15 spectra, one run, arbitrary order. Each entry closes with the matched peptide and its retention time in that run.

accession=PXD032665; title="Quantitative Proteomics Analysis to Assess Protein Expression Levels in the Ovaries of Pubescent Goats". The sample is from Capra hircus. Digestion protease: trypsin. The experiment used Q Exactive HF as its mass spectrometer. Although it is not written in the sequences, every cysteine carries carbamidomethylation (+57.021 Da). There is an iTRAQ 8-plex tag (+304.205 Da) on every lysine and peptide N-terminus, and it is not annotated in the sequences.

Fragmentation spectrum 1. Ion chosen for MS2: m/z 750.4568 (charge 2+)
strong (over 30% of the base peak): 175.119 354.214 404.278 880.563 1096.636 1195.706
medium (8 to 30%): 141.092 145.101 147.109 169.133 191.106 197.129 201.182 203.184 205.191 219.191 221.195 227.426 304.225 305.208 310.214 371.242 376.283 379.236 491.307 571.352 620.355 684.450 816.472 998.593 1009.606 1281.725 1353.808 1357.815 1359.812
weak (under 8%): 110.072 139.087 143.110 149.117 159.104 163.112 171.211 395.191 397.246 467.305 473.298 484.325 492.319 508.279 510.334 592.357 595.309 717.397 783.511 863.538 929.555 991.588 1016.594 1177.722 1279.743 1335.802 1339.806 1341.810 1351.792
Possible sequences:
  VSEPVLSLPVR | very high, 99%
Ion assignments:
169.133  PV-CO internal
175.119  y1
197.129  PV internal
310.214  PVL internal
354.214  y3-NH3
371.242  y3
376.283  a1
397.246  PVLS internal
404.278  b1
467.305  y4-NH3
473.298  b2-H2O
484.325  y4
491.307  b2
571.352  y5
592.357  a3
620.355  b3
684.450  y6
717.397  b4
783.511  y7
816.472  b5
863.538  y8-NH3
880.563  y8
929.555  b6
991.588  y9-H2O
998.593  b7-H2O
1009.606  y9
1016.594  b7
1096.636  y10
Elution time: 47.4 minutes

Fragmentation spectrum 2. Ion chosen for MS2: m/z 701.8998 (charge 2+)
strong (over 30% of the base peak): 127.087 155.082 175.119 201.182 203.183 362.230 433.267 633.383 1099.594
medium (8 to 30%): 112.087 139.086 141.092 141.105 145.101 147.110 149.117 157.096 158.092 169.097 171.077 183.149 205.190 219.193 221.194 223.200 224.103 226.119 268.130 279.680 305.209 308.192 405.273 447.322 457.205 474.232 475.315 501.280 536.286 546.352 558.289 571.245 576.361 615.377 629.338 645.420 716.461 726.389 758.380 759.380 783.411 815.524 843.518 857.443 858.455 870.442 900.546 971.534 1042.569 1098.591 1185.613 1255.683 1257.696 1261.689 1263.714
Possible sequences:
  GALVAVNPSDR | very high, 99%
Ion assignments:
112.087  Imm-R-NH3
158.092  y1-NH3
175.119  y1
305.209  cleaved tag
362.230  b1
405.273  a2
433.267  b2
457.205  y4-NH3
474.232  y4
546.352  b3
571.245  y5-NH3
645.420  b4
716.461  b5
758.380  y7
815.524  b6
857.443  y8
Elution time: 34.3 minutes

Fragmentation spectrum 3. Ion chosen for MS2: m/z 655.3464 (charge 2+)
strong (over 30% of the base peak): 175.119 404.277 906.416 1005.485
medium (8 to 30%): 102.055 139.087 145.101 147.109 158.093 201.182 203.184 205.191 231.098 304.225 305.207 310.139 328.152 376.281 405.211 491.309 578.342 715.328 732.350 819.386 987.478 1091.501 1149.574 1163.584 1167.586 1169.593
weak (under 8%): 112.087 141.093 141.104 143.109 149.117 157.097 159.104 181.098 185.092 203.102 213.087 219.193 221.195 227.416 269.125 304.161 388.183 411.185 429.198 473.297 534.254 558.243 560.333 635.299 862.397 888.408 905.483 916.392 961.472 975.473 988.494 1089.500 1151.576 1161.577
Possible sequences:
  VSSPTETER | very high, 99%
Ion assignments:
102.055  Imm-E
112.087  Imm-R-NH3
157.097  SP-CO internal
158.093  y1-NH3
175.119  y1
185.092  SP internal
203.102  TE-CO internal
213.087  TE-H2O internal
231.098  TE internal
304.161  y2
310.139  PTE-H2O internal
328.152  PTE internal
376.281  a1
388.183  y3-NH3
404.277  b1
405.211  y3
429.198  PTET internal
473.297  b2-H2O
491.309  b2
534.254  y4
558.243  PTETE internal
560.333  b3-H2O
578.342  b3
635.299  y5
715.328  y6-NH3
732.350  y6
819.386  y7
888.408  y8-H2O
905.483  b6
906.416  y8
Elution time: 21.5 minutes

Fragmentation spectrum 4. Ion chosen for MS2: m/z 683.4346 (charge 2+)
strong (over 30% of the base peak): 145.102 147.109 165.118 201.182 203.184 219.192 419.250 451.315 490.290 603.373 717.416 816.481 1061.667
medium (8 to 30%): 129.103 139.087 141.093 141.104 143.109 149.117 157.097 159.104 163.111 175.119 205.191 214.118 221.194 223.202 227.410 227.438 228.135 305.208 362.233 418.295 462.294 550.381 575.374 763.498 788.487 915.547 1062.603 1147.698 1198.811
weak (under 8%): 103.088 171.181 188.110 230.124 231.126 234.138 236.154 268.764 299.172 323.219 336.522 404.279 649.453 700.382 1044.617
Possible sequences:
  NALNVVK | very high, 99%
Ion assignments:
305.208  cleaved tag
419.250  b1
451.315  y1
462.294  a2
490.290  b2
550.381  y2
575.374  a3
603.373  b3
649.453  y3
700.382  b4-NH3
717.416  b4
763.498  y4
788.487  a5
816.481  b5
915.547  b6
Elution time: 33.2 minutes

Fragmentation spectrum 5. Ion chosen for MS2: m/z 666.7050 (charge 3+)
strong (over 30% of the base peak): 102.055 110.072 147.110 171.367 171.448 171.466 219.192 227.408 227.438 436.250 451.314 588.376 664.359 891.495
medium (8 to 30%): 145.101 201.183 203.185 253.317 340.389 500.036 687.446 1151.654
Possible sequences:
  MVEINFLCVHK | very high, 99%
Ion assignments:
102.055  Imm-E
110.072  Imm-H
436.250  b1
451.314  y1
588.376  y2
664.359  b3
687.446  y3
891.495  b5
1151.654  b7
Elution time: 49.6 minutes

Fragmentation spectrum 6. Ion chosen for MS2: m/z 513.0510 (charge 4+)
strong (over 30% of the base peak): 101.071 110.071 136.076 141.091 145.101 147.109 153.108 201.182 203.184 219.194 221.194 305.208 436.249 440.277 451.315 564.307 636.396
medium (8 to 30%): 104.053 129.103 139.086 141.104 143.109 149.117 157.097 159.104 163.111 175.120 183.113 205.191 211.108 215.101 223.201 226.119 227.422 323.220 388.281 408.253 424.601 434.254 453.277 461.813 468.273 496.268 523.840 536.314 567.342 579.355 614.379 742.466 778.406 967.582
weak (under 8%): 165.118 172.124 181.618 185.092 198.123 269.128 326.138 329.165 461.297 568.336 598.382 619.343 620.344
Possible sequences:
  MQVDPQKYK | very high, 99%
Ion assignments:
101.071  Imm-Q
104.053  Imm-M
136.076  Imm-Y
305.208  cleaved tag
408.253  a1
424.601  y5^3+
436.249  b1
451.315  y1
523.840  y3^2+
536.314  a2
564.307  b2
579.355  y4-NH3^2+
614.379  y2
636.396  y5^2+
778.406  b4
Elution time: 32.7 minutes

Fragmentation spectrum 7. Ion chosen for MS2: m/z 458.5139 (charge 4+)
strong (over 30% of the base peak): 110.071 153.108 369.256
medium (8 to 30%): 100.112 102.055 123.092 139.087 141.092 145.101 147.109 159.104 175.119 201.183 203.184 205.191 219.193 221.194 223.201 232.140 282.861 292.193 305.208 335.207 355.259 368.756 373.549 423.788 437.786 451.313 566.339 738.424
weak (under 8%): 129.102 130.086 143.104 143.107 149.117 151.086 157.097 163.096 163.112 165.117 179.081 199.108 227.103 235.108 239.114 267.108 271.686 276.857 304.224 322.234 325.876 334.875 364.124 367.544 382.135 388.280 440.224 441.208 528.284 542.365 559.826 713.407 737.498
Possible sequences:
  KHEDFDK | very high, 99%
Ion assignments:
102.055  Imm-E
110.071  Imm-H
292.193  b2^3+
305.208  cleaved tag
335.207  b3^3+
364.124  HED-H2O internal
369.256  b1^2+
373.549  b4^3+
382.135  HED internal
437.786  b2^2+
451.313  y1
559.826  b4^2+
566.339  y2
713.407  y3
737.498  b1
Elution time: 22.7 minutes

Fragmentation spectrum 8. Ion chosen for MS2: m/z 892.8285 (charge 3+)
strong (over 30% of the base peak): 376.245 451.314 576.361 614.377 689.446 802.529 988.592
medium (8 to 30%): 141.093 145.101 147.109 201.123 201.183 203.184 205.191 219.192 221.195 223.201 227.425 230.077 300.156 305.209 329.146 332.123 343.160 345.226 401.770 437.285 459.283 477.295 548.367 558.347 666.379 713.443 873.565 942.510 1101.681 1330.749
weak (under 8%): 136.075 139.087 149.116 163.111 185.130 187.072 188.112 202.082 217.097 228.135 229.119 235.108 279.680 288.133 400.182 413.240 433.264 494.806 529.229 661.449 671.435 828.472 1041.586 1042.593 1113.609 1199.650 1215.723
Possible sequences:
  ATVLLADINDFSAVNDVYK | very high, 99%
Ion assignments:
136.075  Imm-Y
201.123  TV internal
202.082  ND-CO internal
217.097  FS-H2O internal
228.135  IN internal
230.077  ND internal
235.108  FS internal
300.156  LAD internal
305.209  cleaved tag
329.146  VND internal
343.160  DIN internal
376.245  b1
400.182  AVND internal
413.240  LLAD internal
451.314  y1
459.283  b2-H2O
477.295  b2
548.367  a3
558.347  b3-H2O
576.361  b3
614.377  y2
661.449  a4
671.435  b4-H2O
689.446  b4
713.443  y3
802.529  b5
828.472  y4
873.565  b6
942.510  y5
988.592  b7
1041.586  y6
1042.593  y6 13C
1101.681  b8
1199.650  y8
1215.723  b9
1330.749  b10
Elution time: 58.6 minutes

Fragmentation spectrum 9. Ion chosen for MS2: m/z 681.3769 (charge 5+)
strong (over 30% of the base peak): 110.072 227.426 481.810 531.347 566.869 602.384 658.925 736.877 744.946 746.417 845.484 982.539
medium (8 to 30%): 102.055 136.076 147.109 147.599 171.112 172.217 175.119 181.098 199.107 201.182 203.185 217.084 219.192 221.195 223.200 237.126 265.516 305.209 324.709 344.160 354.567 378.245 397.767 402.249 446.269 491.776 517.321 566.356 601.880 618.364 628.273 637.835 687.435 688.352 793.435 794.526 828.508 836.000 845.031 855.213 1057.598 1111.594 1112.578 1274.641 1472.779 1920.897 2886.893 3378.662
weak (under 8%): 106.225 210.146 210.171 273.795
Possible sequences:
  GKPAVAALGDLSELPTYEHVQTALASR | very high, 99%
Ion assignments:
102.055  Imm-E
110.072  Imm-H
136.076  Imm-Y
171.112  AV internal
175.119  y1
181.098  PT-H2O internal
199.107  PT internal
397.767  b2^2+
446.269  y4
481.810  b4^2+
491.776  y9^2+
531.347  b5^2+
566.869  b6^2+
602.384  b7^2+
618.364  y6
628.273  PTYEH internal
637.835  y11^2+
658.925  b8^2+
687.435  b9^2+
688.352  y12^2+
736.877  y13^2+
744.946  b10^2+
746.417  y7
793.435  y14^2+
794.526  b2
836.000  b12-H2O^2+
845.484  y8
982.539  y9
1111.594  y10
1274.641  y11
Elution time: 51.5 minutes

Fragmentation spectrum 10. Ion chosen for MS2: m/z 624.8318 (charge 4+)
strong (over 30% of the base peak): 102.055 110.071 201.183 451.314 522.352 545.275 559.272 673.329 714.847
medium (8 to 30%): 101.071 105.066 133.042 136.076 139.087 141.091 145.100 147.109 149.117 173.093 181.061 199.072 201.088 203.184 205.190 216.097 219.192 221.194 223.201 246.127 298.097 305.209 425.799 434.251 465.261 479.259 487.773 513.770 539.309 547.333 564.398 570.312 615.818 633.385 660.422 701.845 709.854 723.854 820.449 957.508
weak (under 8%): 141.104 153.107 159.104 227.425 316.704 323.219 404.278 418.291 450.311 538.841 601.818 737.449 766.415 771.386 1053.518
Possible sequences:
  ELICHCLDTIAESQAK | very high, 99%
Ion assignments:
101.071  Imm-Q
102.055  Imm-E
110.071  Imm-H
133.042  Imm-C(cam)
173.093  AE-CO internal
201.088  AE internal
216.097  SQ internal
298.097  CH internal
305.209  cleaved tag
434.251  b1
451.314  y1
479.259  b5^2+
522.352  y2
547.333  b2
559.272  b6^2+
615.818  b7^2+
633.385  y3-NH3
660.422  b3
673.329  b8^2+
714.847  b9-H2O^2+
723.854  b9^2+
737.449  y4
771.386  b10-H2O^2+
820.449  b4
957.508  b5
Elution time: 45.0 minutes

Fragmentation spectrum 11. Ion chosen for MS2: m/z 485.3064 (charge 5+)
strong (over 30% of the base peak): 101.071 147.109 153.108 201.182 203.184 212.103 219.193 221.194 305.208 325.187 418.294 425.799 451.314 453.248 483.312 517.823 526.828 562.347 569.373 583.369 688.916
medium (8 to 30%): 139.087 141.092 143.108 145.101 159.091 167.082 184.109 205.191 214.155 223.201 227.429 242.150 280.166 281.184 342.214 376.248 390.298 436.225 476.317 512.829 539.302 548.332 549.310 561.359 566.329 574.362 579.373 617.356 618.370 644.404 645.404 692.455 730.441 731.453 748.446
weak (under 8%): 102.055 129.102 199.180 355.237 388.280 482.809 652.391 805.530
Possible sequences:
  IKDSLPNIQLLQK | very high, 99%
Ion assignments:
101.071  Imm-Q
305.208  cleaved tag
325.187  LPN internal
390.298  a1
418.294  b1
425.799  b2^2+
451.314  y1
483.312  b3^2+
517.823  b4-H2O^2+
526.828  b4^2+
561.359  y2-H2O
562.347  y2-NH3
566.329  PNIQL internal
574.362  b5-H2O^2+
579.373  y2
583.369  b5^2+
688.916  b7^2+
692.455  y3
748.446  KDSL internal
Elution time: 48.7 minutes

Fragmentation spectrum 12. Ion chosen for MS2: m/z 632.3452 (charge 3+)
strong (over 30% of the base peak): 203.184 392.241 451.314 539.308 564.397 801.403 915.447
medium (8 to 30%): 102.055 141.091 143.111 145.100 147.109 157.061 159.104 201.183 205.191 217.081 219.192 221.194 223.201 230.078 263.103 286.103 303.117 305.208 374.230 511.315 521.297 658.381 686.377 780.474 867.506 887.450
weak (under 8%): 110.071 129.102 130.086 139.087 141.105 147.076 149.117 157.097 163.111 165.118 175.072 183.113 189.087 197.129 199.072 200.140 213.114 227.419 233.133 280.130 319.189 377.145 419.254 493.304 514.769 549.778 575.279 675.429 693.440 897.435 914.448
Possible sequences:
  SFFDNISSELK | very high, 99%
Ion assignments:
102.055  Imm-E
147.076  SS-CO internal
157.061  SS-H2O internal
175.072  SS internal
189.087  SE-CO internal
199.072  SE-H2O internal
217.081  SE internal
263.103  FD internal
305.208  cleaved tag
377.145  FDN internal
392.241  b1
451.314  y1
511.315  a2
521.297  b2-H2O
539.308  b2
564.397  y2
658.381  a3
675.429  y3-H2O
686.377  b3
693.440  y3
780.474  y4
801.403  b4
867.506  y5
887.450  a5
897.435  b5-H2O
915.447  b5
Elution time: 51.6 minutes

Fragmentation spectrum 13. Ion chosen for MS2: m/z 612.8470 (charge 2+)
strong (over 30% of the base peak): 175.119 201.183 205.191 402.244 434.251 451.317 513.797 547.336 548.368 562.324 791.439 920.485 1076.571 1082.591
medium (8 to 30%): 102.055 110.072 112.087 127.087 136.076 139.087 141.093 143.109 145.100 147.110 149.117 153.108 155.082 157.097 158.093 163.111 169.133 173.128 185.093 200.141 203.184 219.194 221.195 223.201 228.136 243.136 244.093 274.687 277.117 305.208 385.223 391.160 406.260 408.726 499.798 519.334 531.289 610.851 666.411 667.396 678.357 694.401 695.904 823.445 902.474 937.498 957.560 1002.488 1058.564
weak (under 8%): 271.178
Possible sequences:
  ELFEGAVR | high, 95%
Ion assignments:
102.055  Imm-E
112.087  Imm-R-NH3
158.093  y1-NH3
175.119  y1
228.136  GAV internal
385.223  y4-NH3
402.244  y4
406.260  a1
434.251  b1
531.289  y5
547.336  b2
666.411  a3
678.357  y6
694.401  b3
791.439  y7
823.445  b4
Elution time: 42.9 minutes

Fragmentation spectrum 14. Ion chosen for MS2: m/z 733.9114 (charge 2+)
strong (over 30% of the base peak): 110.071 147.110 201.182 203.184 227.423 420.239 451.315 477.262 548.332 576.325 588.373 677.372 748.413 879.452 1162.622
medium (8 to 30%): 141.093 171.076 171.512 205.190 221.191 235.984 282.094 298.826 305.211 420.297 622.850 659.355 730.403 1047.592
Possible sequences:
  DGVTAMHK | very high, 99%
Ion assignments:
110.071  Imm-H
305.211  cleaved tag
420.239  b1
451.315  y1
477.262  b2
548.332  a3
576.325  b3
588.373  y2
659.355  b4-H2O
677.372  b4
730.403  b5-H2O
748.413  b5
879.452  b6
1047.592  y7
Elution time: 24.4 minutes

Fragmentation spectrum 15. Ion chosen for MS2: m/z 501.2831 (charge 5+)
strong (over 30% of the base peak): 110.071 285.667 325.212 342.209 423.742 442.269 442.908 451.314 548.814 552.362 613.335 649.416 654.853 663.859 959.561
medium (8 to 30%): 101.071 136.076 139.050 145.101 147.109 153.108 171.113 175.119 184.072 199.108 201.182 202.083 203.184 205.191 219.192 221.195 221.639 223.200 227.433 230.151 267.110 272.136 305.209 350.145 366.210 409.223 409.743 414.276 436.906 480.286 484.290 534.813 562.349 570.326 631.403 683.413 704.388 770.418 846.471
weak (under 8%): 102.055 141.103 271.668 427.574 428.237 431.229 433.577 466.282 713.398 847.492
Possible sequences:
  HQLYIHETVNSNIPTK | very high, 99%
Ion assignments:
101.071  Imm-Q
102.055  Imm-E
110.071  Imm-H
136.076  Imm-Y
171.113  PT-CO internal
184.072  NS-H2O internal
199.108  PT internal
202.083  NS internal
221.639  b1^2+
267.110  HE internal
285.667  b2^2+
305.209  cleaved tag
325.212  y3^2+
342.209  b3^2+
366.210  b6^3+
409.223  b7^3+
414.276  a1
423.742  b4^2+
442.269  b1
442.908  b8^3+
451.314  y1
480.286  b5^2+
548.814  b6^2+
552.362  y2
570.326  b2
613.335  b7^2+
631.403  y3-H2O
649.416  y3
654.853  b8-H2O^2+
663.859  b8^2+
683.413  b3
704.388  b9-H2O^2+
713.398  b9^2+
770.418  b10^2+
846.471  b4
959.561  b5
Elution time: 32.9 minutes